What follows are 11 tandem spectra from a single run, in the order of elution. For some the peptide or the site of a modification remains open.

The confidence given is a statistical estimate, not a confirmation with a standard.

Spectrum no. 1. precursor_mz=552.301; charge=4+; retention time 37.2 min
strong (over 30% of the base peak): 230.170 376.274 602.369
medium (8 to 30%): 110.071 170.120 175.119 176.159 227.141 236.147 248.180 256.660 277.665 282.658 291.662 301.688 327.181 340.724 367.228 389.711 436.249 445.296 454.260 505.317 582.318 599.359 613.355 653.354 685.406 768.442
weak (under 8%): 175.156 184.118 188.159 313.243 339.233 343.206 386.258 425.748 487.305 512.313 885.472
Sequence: [TMT6plex]-HSQAQSK[TMT6plex]PTT[Phospho]PEK[TMT6plex] - very strong, 98%
Modifications: a TMT 6/10/11-plex tag on the N-terminus, a TMT 6/10/11-plex tag on K7, phosphorylation on T10 and a TMT 6/10/11-plex tag on K13 | Elemental formula: C84[13C]12H160N22[15N]3O31P | Intensity explained: 70% | Cleavages seen: 8 of 12 | Species: Homo sapiens | Measured neutral mass: 2205.175 Da | Residues the ladder does not order: Q5-K7, P8-T10
Peak labels: 376.274 y1 | 505.317 y2 | 602.369 y3 | 301.688 y3 2+ | 367.228 b1 | 184.118 b1 2+ | 454.260 b2 | 582.318 b3 | 291.662 b3 2+ | 653.354 b4 | 327.181 b4 2+ | 613.355 b7 2+ | 487.305 y2-H2O | 685.406 y4-H3PO4 | 343.206 y4-H3PO4 2+ | 436.249 b2-H2O | 282.658 b3-H2O 2+ | 339.233 a1 | 445.296 internal-SK[TMT6plex] | 110.071 Imm-H | 230.170 intact tag

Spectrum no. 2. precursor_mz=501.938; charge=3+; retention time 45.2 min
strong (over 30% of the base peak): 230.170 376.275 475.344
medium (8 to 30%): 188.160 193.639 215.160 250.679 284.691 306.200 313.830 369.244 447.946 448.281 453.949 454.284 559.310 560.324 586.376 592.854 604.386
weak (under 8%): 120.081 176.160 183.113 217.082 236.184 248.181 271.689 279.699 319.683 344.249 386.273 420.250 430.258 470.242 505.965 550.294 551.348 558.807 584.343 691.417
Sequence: [TMT6plex]-RLS[Phospho]M[Oxidation]SEVK[TMT6plex] - very strong, 99%
Modifications: a TMT 6/10/11-plex tag on the N-terminus, phosphorylation on S3, oxidation on M4 and a TMT 6/10/11-plex tag on K8 | Elemental formula: C55[13C]8H113N14[15N]2O21PS | Intensity explained: 52% | Cleavages seen: 5 of 7 | Species: Homo sapiens | Measured neutral mass: 1502.792 Da | Residues the ladder does not order: L2-M4
Peak labels: 376.275 y1 | 475.344 y2 | 604.386 y3 | 691.417 y4 | 386.273 b1 | 193.639 b1 2+ | 586.376 y3-H2O | 284.691 b3-H3PO4 2+ | 230.170 intact tag

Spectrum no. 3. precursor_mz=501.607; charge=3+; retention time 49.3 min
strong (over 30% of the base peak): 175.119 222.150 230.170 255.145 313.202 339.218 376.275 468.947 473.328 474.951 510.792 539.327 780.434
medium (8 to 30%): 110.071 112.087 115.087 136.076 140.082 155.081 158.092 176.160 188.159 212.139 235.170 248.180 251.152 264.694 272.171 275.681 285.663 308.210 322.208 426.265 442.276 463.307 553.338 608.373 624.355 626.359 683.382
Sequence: [TMT6plex]-GRIS[Phospho]PGSPGLPR - very strong, 99%
Modifications: a TMT 6/10/11-plex tag on the N-terminus and phosphorylation on S4 | Elemental formula: C59[13C]4H109N19[15N]O20P | Intensity explained: 57% | Cleavages seen: 8 of 11 | Species: Homo sapiens | Measured neutral mass: 1501.799 Da | Residues the ladder does not order: G1-R2, I3-S4, G9-L10
Peak labels: 175.119 y1 | 272.171 y2 | 442.276 y4 | 539.327 y5 | 626.359 y6 | 683.382 y7 | 780.434 y8 | 222.150 b2 2+ | 158.092 y1-NH3 | 255.145 y2-NH3 | 426.265 b2-NH3 | 313.202 b4-H3PO4 2+ | 510.792 b9-H3PO4 2+ | 468.947 prec-H3PO4 3+ | 155.081 internal-PG | 112.087 Imm-R-NH3 | 230.170 intact tag

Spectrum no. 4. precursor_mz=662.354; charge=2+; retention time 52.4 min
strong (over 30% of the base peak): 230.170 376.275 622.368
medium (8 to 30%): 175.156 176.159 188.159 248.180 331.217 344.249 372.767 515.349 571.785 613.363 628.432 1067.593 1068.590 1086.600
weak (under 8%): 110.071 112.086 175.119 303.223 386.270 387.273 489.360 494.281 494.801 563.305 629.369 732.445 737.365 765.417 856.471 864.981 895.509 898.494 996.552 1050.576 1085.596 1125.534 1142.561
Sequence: [TMT6plex]-TYS[Phospho]SSLK[TMT6plex] - moderate, 70%; alternatively [TMT6plex]-TYSSS[Phospho]LK[TMT6plex] - very weak, 15%; alternatively [TMT6plex]-TYSS[Phospho]SLK[TMT6plex] - very weak, 15%
Species: Homo sapiens | Measured neutral mass: 1322.693 Da
Peak labels for the leading candidate: 376.275 y1 | 489.360 y2 | 331.217 b1 | 494.281 b2 | 732.445 y5-H3PO4 | 895.509 y6-H3PO4 | 563.305 b3-H3PO4 | 737.365 b5-H3PO4 | 303.223 a1 | 613.363 prec-H3PO4 2+ | 230.170 intact tag

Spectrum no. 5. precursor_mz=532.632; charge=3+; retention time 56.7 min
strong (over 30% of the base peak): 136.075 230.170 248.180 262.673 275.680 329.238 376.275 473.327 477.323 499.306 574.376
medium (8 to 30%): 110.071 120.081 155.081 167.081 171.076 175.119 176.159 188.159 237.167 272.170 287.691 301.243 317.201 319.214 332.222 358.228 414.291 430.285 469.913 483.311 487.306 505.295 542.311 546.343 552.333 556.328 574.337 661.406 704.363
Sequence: [TMT6plex]-VTS[Phospho]PLQSPTK[TMT6plex] - very strong, 98%
Modifications: a TMT 6/10/11-plex tag on the N-terminus, phosphorylation on S3 and a TMT 6/10/11-plex tag on K10 | Elemental formula: C62[13C]8H121N14[15N]2O23P | Intensity explained: 41% | Cleavages seen: 6 of 9 | Species: Homo sapiens | Measured neutral mass: 1594.874 Da | Residues the ladder does not order: S3-Q6
Peak labels: 376.275 y1 | 477.323 y2 | 574.376 y3 | 287.691 y3 2+ | 661.406 y4 | 329.238 b1 | 430.285 b2 | 499.306 b3-H3PO4 | 301.243 a1 | 230.170 intact tag

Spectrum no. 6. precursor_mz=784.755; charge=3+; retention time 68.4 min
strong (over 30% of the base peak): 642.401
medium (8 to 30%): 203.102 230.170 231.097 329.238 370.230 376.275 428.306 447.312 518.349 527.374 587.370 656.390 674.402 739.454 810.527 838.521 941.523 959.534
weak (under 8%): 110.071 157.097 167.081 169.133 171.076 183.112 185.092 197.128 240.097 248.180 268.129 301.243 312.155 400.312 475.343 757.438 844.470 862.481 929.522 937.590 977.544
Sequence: [TMT6plex]-VVVDPVVTEQPSTSS[Phospho]AAK[TMT6plex] - moderate, 80%; alternatively [TMT6plex]-VVVDPVVTEQPSTS[Phospho]SAAK[TMT6plex] - very weak, 15%
Species: Homo sapiens | Measured neutral mass: 2351.243 Da
Peak labels for the leading candidate: 376.275 y1 | 447.312 y2 | 518.349 y3 | 329.238 b1 | 428.306 b2 | 527.374 b3 | 642.401 b4 | 739.454 b5 | 838.521 b6 | 937.590 b7 | 587.370 y4-H3PO4 | 674.402 y5-H3PO4 | 862.481 y7-H3PO4 | 959.534 y8-H3PO4 | 301.243 a1 | 400.312 a2 | 810.527 a6 | 157.097 internal-PS-CO | 167.081 internal-PS-H2O | 169.133 internal-PV-CO | 185.092 internal-PS | 197.128 internal-PV | 203.102 internal-TE-CO | 231.097 internal-TE | 312.155 internal-VDP | 230.170 intact tag

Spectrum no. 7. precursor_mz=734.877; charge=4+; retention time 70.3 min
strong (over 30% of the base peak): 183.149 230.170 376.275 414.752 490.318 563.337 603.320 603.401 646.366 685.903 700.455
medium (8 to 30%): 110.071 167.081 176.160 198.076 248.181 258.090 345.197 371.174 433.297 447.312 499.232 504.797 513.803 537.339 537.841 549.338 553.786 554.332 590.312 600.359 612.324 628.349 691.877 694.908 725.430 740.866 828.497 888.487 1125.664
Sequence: [TMT6plex]-DGK[TMT6plex]S[Phospho]PTVPC[Carbamidomethyl]LQEEAGEPLGGK[TMT6plex] - strong, 90%
Modifications: a TMT 6/10/11-plex tag on the N-terminus, a TMT 6/10/11-plex tag on K3, phosphorylation on S4, carbamidomethylation on C9 and a TMT 6/10/11-plex tag on K21 | Elemental formula: C115[13C]12H210N28[15N]3O43PS | Intensity explained: 63% | Cleavages seen: 8 of 20 | Species: Homo sapiens | Measured neutral mass: 2935.479 Da | Residues the ladder does not order: G2-V7, P8-C9, L10-E16
Peak labels: 376.275 y1 | 433.297 y2 | 490.318 y3 | 603.401 y4 | 700.455 y5 | 345.197 b1 | 612.324 b7 2+ | 740.866 b9 2+ | 828.497 b4-H3PO4 | 414.752 b4-H3PO4 2+ | 513.803 b6-H3PO4 2+ | 553.786 b6-H2O 2+ | 1125.664 b7-H3PO4 | 563.337 b7-H3PO4 2+ | 603.320 b7-H2O 2+ | 691.877 b9-H3PO4 2+ | 258.090 internal-PC[Carbamidomethyl] | 371.174 internal-PC[Carbamidomethyl]L | 499.232 internal-PC[Carbamidomethyl]LQ | 230.170 intact tag

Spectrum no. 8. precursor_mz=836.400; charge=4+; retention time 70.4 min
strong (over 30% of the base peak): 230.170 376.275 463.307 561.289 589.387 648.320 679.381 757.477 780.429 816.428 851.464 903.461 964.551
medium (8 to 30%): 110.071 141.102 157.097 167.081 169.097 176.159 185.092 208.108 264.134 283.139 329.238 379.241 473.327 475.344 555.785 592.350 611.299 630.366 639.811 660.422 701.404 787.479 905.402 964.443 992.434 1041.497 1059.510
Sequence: [TMT6plex]-MAESPC[Carbamidomethyl]SPSGQQPPS[Phospho]PPSPDELPANVK[TMT6plex] - weak, 40%; alternatively [TMT6plex]-MAESPC[Carbamidomethyl]SPSGQQPPSPPS[Phospho]PDELPANVK[TMT6plex] - very weak, 35%; alternatively [TMT6plex]-MAESPC[Carbamidomethyl]SPS[Phospho]GQQPPSPPSPDELPANVK[TMT6plex] - very weak, 15%
Species: Homo sapiens | Measured neutral mass: 3341.571 Da
Peak labels for the leading candidate: 376.275 y1 | 475.344 y2 | 589.387 y3 | 660.422 y4 | 757.477 y5 | 379.241 y5 2+ | 561.289 b3 | 648.320 b4 | 905.402 b6 | 992.434 b7 | 964.443 a7 | 283.139 internal-PAN | 230.170 intact tag

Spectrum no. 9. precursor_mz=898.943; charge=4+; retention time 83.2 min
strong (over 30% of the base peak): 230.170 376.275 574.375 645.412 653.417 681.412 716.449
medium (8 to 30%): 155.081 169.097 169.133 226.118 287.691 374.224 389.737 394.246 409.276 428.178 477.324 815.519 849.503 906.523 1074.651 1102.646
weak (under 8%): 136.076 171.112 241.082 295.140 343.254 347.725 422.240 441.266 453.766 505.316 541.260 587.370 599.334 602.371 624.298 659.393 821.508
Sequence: [TMT6plex]-GSPPLPAGPVPS[Phospho]QDITLS[Phospho]SEEEAEVAAPTK[TMT6plex] - very weak, 20%; alternatively [TMT6plex]-GSPPLPAGPVPS[Phospho]QDITLSS[Phospho]EEEAEVAAPTK[TMT6plex] - very weak, 15%; alternatively [TMT6plex]-GSPPLPAGPVPSQDITLS[Phospho]S[Phospho]EEEAEVAAPTK[TMT6plex] - very weak, 15%; alternatively [TMT6plex]-GSPPLPAGPVPS[Phospho]QDIT[Phospho]LSSEEEAEVAAPTK[TMT6plex] - very weak, 15%
Measured neutral mass: 3591.743 Da
Peak labels for the leading candidate: 376.275 y1 | 477.324 y2 | 574.375 y3 | 287.691 y3 2+ | 645.412 y4 | 716.449 y5 | 815.519 y6 | 374.224 b2 | 681.412 b5 | 849.503 b7 | 906.523 b8 | 1102.646 b10 | 653.417 a5 | 821.508 a7 | 1074.651 a10 | 155.081 internal-GP | 169.097 internal-PA | 171.112 internal-VA | 226.118 internal-PAG | 422.240 internal-PAGPV | 230.170 intact tag

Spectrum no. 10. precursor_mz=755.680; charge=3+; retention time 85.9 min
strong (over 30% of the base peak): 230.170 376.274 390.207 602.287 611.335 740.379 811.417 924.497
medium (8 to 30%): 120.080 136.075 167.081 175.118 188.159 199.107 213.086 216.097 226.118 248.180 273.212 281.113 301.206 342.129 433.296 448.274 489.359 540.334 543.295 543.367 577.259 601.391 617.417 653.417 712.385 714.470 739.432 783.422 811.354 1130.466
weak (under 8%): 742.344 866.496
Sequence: [TMT6plex]-AFYEALIGDESS[Phospho]APDSQR - moderate, 80%; alternatively [TMT6plex]-AFYEALIGDES[Phospho]SAPDSQR - very weak, 20%
Species: Homo sapiens | Measured neutral mass: 2264.018 Da
Peak labels for the leading candidate: 175.118 y1 | 390.207 y3 | 602.287 y5 | 301.206 b1 | 448.274 b2 | 611.335 b3 | 740.379 b4 | 811.417 b5 | 924.497 b6 | 742.344 y7-H3PO4 | 1130.466 y11-H3PO4 | 273.212 a1 | 712.385 a4 | 783.422 a5 | 213.086 internal-PD | 216.097 internal-SQ | 120.080 Imm-F | 136.075 Imm-Y | 230.170 intact tag

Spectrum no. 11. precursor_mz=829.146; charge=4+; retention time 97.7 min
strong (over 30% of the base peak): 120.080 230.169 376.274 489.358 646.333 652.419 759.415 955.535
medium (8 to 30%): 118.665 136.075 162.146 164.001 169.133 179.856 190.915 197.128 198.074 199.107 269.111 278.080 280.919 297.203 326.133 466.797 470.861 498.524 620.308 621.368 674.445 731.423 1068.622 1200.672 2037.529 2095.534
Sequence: [TMT6plex]-NTSNIPVILEPET[Phospho]EES[Phospho]ENEFYIK[TMT6plex] - strong, 90%
Modifications: a TMT 6/10/11-plex tag on the N-terminus, phosphorylation on T13, phosphorylation on S16 and a TMT 6/10/11-plex tag on K23 | Elemental formula: C135[13C]8H225N29[15N]2O54P2 | Intensity explained: 68% | Cleavages seen: 7 of 22 | Species: Homo sapiens | Measured neutral mass: 3312.555 Da | Residues the ladder does not order: N1-N4, P6-V7, L9-F20
Peak labels: 376.274 y1 | 489.358 y2 | 652.419 y3 | 646.333 b4 | 759.415 b5 | 955.535 b7 | 1068.622 b8 | 731.423 a5 | 169.133 internal-PV-CO | 197.128 internal-PV | 120.080 Imm-F | 136.075 Imm-Y | 230.169 intact tag

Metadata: Biological source: Homo sapiens. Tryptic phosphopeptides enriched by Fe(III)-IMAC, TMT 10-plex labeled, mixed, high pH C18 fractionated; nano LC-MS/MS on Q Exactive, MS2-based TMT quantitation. Conditions of this sample: material: biliary tract cancer cells; strain: KKU-213; time: 30 min; extract: Fe(III)-IMAC phosphopeptide enrichment. The digestion used trypsin. The instrument used was Q Exactive.